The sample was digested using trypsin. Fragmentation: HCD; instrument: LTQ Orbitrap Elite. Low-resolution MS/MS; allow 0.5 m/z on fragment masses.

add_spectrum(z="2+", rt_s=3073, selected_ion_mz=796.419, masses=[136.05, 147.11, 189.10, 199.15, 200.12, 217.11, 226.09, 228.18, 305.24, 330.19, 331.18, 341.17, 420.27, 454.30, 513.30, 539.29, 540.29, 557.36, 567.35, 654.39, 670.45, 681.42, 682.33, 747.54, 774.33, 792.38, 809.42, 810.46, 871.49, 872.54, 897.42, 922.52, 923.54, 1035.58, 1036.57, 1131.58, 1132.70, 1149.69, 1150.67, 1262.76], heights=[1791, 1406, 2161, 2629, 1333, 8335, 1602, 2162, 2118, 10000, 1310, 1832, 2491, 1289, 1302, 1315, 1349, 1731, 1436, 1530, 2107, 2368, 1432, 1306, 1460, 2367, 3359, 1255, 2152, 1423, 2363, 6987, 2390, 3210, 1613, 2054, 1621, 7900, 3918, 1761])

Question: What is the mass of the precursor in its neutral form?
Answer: 1590.823 Da, calculated as (m/z − 1.00728) × 2.

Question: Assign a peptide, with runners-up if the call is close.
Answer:
1) SELINLIQNFDGTK (confidence 0.99)

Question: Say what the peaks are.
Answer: y1 147.11, y3 305.24, y4 420.27, y5 567.35, y6 681.42, y7 809.42, y8 922.52, y9 1035.58, y10 1149.69, y11 1262.76, b2 217.11, b3 330.19, b5 557.36, b6 670.45, y7-NH3 792.38, y10-H2O 1131.58, b2-H2O 199.15, b5-H2O 539.29, b5-NH3 540.29, a2 189.10, y7 iso1 810.46, y8 iso1 923.54, y9 iso1 1036.57, y10-H2O iso1 1132.70, y10 iso1 1150.67

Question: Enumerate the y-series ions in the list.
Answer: y1, y3, y4, y5, y6, y7, y8, y9, y10 and y11.

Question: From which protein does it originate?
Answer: Butirosin biosynthesis protein H N-terminal domain-containing protein (Ccel_2508, B8I671, Ruminiclostridium cellulolyticum), residues 217 to 230.

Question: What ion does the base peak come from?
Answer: The ion b3 accounts for m/z 330.19: the first 3 residues (SEL), charge 1+.